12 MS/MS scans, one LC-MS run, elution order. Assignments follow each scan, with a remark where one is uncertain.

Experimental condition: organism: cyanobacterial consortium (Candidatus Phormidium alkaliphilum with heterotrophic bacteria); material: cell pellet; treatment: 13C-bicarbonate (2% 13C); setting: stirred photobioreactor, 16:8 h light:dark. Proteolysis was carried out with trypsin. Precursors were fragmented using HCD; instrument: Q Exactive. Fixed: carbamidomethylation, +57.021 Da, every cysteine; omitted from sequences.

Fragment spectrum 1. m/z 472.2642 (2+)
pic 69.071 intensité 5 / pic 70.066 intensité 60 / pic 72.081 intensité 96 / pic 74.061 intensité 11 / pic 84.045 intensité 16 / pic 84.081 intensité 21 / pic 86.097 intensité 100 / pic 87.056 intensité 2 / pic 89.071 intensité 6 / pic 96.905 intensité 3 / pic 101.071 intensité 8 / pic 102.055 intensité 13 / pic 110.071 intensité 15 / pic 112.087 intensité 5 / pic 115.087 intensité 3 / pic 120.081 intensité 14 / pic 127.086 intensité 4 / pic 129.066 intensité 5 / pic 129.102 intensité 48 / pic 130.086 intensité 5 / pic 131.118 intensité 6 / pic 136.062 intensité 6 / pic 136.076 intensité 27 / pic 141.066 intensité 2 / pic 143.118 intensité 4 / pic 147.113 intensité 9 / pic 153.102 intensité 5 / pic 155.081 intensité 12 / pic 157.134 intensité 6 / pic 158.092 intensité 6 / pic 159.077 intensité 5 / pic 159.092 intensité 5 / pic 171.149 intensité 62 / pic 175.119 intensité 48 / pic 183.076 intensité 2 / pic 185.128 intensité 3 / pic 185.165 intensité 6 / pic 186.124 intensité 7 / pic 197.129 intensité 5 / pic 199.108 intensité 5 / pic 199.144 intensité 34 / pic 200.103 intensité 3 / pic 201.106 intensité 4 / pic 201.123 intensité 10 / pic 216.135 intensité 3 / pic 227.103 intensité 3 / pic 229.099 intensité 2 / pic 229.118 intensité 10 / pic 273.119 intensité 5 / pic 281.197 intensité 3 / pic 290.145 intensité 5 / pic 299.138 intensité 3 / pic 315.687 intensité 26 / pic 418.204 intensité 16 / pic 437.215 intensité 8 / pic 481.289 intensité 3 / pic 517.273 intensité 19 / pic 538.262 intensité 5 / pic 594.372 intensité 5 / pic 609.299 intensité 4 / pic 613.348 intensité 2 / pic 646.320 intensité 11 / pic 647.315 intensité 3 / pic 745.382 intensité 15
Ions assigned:
175.119,y1
418.204,y4
517.273,y5
646.320,y6
745.382,y7
199.144,b2
158.092,y1-NH3
171.149,a2
72.081,Imm-V
84.045,Imm-E-H2O
102.055,Imm-E
112.087,Imm-R-NH3
Best hit: VVVEVGGER
P(correct): 85%
Other contenders: none in contention
Mass error: +0.4 ppm
Measured neutral mass: 942.514 Da

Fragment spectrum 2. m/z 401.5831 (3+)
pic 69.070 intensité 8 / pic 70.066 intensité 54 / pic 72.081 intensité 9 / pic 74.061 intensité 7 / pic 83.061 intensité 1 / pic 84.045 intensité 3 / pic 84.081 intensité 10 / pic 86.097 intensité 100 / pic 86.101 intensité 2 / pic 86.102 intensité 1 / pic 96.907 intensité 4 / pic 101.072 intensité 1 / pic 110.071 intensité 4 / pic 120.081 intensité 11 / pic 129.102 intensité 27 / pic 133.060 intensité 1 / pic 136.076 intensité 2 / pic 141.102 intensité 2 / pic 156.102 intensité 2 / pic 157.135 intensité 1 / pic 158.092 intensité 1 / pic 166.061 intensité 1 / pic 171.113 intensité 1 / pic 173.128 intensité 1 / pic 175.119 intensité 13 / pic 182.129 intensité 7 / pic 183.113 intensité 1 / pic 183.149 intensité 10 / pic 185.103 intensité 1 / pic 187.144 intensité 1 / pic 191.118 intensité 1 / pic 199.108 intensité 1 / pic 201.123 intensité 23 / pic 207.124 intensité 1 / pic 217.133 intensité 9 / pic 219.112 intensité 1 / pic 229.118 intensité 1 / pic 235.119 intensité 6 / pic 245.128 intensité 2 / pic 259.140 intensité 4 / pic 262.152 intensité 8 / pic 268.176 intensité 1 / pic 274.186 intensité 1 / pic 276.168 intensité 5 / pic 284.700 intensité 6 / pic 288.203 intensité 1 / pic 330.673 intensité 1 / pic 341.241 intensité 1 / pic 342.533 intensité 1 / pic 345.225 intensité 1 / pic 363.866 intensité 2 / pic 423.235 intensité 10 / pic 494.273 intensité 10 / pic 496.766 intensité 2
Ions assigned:
175.119,y1
276.168,y2
423.235,y3
494.273,y4
158.092,y1-NH3
259.140,y2-NH3
268.176,b2-NH3
171.113,PT-CO internal
191.118,AF-CO internal
199.108,PT internal
219.112,AF internal
70.066,Imm-P
74.061,Imm-T
84.081,Imm-K-NH3
86.097,Imm-L/I
120.081,Imm-F
Best hit: KRPTLIAFTR
P(correct): 70%
Other contenders: none in contention
Measured neutral mass: 1201.727 Da

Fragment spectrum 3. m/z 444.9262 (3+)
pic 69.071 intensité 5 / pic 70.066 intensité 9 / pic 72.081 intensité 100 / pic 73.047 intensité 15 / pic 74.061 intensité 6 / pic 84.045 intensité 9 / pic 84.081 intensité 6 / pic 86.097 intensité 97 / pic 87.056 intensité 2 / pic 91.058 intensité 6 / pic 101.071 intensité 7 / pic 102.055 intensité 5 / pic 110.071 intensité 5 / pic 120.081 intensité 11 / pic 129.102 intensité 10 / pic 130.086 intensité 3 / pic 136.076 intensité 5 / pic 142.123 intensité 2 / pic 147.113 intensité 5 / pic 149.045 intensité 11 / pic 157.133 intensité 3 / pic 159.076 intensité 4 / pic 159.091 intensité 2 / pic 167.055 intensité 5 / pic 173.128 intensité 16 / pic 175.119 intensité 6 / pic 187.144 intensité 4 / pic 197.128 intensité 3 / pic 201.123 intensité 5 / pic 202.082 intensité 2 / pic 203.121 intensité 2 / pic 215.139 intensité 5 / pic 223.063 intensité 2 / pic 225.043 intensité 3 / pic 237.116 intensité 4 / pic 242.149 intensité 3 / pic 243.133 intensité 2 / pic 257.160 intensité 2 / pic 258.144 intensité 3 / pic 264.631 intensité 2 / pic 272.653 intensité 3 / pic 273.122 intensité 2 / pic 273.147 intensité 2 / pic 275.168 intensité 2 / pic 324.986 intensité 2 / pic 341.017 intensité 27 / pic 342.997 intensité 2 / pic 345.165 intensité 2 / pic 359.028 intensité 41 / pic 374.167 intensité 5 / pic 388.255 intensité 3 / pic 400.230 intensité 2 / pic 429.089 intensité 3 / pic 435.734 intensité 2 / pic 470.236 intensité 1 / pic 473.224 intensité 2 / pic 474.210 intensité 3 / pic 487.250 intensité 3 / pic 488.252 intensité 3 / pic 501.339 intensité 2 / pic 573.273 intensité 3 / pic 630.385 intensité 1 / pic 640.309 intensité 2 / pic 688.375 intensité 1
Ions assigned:
147.113,y1
74.061,y1 2+
275.168,y2
388.255,y3
501.339,y4
630.385,y5
129.102,y1-H2O
130.086,y1-NH3
257.160,y2-H2O
258.144,y2-NH3
345.165,b3-H2O
473.224,b4-H2O
474.210,b4-NH3
237.116,b4-H2O 2+
573.273,b5-NH3
101.071,a1
215.139,IE-CO internal
242.149,LQ internal
243.133,IE internal
70.066,Imm-P
72.081,Imm-V
84.045,Imm-E-H2O
84.081,Imm-K-NH3
86.097,Imm-L/I
102.055,Imm-E
110.071,Imm-H
Best hit: QPHQVIEILQK
P(correct): 70%
Other contenders: none in contention
Measured neutral mass: 1331.757 Da

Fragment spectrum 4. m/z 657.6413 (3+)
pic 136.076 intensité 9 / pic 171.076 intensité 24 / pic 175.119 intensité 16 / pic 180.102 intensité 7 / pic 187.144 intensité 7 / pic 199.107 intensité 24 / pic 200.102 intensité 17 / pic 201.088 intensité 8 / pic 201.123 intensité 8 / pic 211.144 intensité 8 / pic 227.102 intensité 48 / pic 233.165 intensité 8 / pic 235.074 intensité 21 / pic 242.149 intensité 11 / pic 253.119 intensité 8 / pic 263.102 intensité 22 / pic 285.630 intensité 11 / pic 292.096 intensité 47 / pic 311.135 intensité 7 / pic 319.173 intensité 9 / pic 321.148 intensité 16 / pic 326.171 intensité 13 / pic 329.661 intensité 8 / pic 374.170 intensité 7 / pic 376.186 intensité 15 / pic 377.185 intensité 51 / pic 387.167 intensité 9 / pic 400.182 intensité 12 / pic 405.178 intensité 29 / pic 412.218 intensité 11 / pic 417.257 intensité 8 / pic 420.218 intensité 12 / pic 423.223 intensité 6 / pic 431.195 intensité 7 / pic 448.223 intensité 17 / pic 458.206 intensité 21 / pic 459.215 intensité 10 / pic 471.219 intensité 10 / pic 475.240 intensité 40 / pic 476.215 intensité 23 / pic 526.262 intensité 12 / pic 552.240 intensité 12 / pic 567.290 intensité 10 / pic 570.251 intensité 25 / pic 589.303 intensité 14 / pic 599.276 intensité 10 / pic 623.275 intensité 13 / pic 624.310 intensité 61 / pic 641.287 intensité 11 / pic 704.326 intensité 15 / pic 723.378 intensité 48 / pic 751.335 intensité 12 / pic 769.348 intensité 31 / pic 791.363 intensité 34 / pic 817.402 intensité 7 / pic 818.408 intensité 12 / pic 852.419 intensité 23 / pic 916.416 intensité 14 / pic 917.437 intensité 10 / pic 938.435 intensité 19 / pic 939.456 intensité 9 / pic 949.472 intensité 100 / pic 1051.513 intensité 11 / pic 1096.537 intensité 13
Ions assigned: none
Best hit: unassigned
Measured neutral mass: 1969.902 Da

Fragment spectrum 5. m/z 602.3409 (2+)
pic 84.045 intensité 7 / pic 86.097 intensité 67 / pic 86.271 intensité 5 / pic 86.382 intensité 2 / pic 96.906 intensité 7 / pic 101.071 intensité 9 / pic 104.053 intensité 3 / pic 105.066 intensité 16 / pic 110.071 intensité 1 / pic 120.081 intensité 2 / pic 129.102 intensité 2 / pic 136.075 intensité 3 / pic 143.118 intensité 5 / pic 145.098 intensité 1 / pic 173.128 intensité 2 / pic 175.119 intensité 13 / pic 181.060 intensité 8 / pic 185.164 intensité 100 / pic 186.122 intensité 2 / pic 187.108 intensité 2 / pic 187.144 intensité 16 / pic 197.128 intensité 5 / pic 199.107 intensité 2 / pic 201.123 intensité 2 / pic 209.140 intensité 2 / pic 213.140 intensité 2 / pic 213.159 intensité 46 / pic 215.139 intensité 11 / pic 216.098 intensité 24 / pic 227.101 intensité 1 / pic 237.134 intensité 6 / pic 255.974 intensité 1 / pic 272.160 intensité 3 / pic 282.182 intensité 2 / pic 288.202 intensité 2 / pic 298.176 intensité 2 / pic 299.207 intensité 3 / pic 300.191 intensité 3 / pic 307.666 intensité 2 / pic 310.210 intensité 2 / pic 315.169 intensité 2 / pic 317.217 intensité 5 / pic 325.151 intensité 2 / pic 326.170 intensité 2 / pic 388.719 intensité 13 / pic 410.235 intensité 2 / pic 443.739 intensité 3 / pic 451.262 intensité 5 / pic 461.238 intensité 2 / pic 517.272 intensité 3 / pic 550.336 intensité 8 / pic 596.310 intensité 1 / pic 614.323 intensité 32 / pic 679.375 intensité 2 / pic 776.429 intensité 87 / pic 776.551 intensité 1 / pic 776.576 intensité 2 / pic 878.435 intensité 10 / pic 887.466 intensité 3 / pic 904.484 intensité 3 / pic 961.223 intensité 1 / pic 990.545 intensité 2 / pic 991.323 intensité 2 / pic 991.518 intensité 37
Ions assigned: none
Best hit: no confident match
Measured neutral mass: 1202.667 Da

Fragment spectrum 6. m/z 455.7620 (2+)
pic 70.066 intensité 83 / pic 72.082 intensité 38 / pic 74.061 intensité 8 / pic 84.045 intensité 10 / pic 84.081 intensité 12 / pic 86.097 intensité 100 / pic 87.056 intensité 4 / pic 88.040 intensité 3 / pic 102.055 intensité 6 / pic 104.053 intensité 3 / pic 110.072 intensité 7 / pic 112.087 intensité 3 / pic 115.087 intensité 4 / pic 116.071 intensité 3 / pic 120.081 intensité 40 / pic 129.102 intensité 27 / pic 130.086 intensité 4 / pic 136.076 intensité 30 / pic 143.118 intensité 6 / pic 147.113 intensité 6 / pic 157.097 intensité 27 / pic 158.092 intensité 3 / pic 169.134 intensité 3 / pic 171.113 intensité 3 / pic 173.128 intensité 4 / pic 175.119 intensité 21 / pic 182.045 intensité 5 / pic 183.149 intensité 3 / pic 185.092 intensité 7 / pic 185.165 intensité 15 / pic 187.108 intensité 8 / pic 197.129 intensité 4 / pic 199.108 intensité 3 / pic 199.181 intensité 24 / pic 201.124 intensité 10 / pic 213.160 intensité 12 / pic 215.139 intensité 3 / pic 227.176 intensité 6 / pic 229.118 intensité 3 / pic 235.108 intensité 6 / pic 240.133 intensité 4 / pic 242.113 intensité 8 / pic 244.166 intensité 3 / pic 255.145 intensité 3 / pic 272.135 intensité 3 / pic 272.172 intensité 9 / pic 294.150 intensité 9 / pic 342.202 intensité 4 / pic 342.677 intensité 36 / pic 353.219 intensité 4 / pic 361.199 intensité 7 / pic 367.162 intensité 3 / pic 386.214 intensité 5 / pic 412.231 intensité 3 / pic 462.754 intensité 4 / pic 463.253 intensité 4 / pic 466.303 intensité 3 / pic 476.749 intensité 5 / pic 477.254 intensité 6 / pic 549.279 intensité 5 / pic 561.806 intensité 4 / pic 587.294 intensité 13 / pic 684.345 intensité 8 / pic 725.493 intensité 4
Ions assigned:
175.119,y1
361.199,y2
587.294,y4
294.150,y4 2+
684.345,y5
342.677,y5 2+
227.176,b2
158.092,y1-NH3
199.181,a2
70.066,Imm-P
84.045,Imm-E-H2O
86.097,Imm-L/I
102.055,Imm-E
112.087,Imm-R-NH3
Best hit: ILPPEWR
P(correct): 40%
Other contenders: none in contention
Measured neutral mass: 909.509 Da

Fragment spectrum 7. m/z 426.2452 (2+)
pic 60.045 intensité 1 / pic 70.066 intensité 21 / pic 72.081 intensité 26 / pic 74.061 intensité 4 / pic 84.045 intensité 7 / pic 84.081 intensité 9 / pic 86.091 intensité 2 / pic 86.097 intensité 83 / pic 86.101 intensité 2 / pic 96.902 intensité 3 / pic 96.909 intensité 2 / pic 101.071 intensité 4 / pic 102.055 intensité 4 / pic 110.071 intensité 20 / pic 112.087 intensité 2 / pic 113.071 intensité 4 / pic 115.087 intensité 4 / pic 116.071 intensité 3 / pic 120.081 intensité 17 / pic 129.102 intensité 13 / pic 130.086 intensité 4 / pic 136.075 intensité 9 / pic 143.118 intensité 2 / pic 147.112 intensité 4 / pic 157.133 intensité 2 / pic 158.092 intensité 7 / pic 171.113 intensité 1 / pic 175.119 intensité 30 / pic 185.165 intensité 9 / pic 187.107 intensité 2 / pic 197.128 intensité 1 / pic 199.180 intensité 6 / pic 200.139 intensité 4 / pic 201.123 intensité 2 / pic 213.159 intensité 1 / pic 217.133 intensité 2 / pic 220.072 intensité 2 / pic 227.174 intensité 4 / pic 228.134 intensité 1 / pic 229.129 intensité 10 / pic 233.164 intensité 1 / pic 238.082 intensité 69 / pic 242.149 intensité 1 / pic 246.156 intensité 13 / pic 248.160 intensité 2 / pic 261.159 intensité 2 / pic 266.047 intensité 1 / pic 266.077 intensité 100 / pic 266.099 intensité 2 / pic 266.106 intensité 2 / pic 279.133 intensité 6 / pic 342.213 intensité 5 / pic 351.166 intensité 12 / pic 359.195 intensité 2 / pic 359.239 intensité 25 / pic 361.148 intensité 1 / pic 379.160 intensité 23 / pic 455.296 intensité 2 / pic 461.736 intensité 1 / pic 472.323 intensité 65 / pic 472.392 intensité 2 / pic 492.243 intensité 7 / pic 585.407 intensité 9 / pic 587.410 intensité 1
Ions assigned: none
Best hit: no confident match
Measured neutral mass: 850.476 Da

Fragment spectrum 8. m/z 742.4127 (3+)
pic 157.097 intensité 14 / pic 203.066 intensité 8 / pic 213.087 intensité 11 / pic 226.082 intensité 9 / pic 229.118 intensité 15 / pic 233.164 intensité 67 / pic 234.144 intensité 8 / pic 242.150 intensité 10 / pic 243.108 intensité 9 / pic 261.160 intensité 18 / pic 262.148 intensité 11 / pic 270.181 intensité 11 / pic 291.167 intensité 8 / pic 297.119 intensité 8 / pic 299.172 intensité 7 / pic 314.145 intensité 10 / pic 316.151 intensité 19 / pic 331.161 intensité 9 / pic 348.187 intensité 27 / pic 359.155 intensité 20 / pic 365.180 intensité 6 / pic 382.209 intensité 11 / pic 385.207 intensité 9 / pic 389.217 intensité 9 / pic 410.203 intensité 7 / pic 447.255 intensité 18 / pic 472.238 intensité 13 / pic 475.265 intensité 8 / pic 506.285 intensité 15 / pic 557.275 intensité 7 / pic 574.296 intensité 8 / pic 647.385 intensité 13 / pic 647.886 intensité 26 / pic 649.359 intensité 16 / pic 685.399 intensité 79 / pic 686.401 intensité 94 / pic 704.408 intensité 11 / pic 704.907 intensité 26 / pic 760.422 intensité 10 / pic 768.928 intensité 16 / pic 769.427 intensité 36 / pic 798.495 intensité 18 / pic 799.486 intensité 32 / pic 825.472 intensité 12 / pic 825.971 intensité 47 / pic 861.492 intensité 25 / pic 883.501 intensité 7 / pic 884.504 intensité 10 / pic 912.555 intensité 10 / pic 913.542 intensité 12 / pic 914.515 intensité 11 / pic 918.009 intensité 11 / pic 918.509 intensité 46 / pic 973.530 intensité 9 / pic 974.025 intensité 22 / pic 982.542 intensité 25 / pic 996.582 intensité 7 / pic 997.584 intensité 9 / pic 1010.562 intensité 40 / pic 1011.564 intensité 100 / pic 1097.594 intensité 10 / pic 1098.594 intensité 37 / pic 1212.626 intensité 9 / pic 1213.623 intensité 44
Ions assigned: none
Best hit: no reliable match
Measured neutral mass: 2224.216 Da

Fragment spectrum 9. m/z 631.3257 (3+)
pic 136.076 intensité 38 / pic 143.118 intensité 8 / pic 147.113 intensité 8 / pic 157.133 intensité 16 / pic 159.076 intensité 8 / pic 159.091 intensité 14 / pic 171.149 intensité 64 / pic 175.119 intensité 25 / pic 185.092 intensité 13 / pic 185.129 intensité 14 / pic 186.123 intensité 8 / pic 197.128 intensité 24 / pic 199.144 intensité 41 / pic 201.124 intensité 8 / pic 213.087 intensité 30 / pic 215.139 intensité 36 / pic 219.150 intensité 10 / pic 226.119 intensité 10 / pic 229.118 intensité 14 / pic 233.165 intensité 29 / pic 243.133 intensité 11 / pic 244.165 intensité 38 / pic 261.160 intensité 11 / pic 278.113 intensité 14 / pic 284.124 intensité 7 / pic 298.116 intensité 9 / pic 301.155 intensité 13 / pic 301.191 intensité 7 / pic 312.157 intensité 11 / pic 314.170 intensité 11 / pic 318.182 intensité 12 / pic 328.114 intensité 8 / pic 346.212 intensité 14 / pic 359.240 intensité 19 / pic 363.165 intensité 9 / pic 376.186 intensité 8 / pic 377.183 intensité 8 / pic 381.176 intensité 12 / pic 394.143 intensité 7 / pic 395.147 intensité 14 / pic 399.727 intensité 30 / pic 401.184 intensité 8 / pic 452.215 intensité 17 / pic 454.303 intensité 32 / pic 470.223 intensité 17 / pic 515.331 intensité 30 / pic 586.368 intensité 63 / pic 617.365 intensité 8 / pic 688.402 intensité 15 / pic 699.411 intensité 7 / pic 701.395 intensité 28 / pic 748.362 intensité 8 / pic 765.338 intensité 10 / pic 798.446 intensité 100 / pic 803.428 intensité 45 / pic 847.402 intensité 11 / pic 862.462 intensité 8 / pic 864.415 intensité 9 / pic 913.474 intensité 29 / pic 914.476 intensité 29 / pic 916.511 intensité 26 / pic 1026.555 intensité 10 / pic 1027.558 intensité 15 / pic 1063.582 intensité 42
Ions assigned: none
Best hit: no peptide assigned
Measured neutral mass: 1890.955 Da

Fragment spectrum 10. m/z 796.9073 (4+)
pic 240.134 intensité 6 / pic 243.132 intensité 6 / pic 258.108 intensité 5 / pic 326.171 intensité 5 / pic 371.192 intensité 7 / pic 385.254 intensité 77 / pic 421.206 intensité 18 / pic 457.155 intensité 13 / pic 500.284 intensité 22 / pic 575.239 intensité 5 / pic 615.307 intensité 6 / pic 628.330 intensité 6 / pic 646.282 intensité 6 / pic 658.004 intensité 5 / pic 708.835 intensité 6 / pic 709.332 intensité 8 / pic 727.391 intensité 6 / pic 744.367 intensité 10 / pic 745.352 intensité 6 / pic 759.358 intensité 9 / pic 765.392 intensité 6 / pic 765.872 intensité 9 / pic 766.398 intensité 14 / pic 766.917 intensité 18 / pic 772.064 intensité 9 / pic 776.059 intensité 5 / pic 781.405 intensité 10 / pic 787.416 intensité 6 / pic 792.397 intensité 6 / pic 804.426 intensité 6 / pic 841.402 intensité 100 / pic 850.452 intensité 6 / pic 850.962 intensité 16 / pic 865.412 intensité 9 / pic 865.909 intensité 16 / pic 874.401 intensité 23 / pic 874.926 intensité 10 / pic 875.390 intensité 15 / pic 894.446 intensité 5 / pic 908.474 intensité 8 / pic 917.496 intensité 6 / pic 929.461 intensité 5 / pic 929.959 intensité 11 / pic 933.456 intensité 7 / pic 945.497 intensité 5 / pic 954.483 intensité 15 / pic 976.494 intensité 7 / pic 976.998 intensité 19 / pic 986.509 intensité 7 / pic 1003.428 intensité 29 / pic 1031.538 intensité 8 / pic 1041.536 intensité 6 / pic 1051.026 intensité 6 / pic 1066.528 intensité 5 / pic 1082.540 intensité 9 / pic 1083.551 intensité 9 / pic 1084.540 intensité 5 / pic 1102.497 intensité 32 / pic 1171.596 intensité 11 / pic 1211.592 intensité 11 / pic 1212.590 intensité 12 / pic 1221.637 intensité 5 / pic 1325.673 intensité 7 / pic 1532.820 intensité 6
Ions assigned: none
Best hit: unknown
Measured neutral mass: 3183.600 Da

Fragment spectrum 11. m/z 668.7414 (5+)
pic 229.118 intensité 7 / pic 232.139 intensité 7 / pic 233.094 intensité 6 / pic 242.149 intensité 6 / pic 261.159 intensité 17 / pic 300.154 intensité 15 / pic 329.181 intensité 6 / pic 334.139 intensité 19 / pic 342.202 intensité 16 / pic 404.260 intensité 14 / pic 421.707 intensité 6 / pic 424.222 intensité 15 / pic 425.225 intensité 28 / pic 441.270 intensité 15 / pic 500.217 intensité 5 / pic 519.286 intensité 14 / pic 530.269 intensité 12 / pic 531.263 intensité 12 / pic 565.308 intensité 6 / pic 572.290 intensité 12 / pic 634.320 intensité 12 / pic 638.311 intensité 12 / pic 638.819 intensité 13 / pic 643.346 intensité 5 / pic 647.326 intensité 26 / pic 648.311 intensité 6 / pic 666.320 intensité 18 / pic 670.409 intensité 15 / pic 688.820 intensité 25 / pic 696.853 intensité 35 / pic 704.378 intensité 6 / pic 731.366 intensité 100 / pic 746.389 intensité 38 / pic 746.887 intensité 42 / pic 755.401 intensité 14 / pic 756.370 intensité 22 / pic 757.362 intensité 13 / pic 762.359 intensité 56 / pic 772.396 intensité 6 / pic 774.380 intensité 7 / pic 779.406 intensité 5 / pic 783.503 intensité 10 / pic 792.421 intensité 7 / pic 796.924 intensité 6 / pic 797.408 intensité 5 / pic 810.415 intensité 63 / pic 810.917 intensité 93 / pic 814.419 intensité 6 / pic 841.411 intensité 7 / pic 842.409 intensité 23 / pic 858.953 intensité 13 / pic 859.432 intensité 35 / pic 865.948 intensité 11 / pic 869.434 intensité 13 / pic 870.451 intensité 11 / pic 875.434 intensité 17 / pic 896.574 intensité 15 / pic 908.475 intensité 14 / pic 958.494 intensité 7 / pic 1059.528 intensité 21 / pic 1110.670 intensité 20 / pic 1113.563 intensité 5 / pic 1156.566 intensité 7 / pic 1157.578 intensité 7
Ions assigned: none
Best hit: unassigned
Measured neutral mass: 3338.671 Da

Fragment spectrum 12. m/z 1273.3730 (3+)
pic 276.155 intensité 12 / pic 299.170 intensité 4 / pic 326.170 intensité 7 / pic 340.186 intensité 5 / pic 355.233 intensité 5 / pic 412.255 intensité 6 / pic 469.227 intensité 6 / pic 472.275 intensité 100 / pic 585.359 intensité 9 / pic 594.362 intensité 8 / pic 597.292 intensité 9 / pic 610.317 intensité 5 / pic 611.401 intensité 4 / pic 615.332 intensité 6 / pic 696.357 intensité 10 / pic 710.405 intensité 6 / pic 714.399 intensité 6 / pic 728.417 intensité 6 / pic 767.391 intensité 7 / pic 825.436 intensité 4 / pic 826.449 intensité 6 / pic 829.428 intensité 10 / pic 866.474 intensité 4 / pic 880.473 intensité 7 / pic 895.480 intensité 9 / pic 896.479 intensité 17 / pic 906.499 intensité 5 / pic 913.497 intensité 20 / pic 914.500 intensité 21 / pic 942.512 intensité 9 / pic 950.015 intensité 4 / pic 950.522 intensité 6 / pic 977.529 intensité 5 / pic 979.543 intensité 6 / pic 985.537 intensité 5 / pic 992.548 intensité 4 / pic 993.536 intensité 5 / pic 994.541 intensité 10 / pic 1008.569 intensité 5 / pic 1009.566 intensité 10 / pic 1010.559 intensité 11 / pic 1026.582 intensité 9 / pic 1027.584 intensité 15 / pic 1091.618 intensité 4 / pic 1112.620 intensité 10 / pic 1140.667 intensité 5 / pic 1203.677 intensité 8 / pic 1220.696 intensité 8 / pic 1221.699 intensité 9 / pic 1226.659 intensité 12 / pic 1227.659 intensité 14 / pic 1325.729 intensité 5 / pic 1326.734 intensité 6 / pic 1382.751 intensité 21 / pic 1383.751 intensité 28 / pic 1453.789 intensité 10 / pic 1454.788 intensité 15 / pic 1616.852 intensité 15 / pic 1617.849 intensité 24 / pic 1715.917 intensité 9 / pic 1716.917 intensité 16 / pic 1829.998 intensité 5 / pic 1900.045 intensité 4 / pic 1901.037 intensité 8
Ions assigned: none
Best hit: no reliable match
Measured neutral mass: 3817.097 Da